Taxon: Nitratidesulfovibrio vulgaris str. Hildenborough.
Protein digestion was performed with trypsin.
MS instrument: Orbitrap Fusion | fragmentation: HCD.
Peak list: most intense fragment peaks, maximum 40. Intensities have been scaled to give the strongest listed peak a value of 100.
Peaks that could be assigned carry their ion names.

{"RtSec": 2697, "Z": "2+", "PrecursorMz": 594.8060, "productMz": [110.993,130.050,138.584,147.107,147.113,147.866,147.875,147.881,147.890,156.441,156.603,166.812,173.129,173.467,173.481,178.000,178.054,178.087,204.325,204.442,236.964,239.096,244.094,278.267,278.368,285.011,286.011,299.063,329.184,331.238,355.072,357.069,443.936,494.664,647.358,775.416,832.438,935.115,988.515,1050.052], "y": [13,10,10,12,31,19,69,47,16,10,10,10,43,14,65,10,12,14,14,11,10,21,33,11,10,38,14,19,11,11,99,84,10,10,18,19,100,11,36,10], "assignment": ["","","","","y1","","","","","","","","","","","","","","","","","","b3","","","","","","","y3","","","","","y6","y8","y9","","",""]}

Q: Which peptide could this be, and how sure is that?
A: GGELGGAGC[+57.0215]VAIK
Match confidence: very strong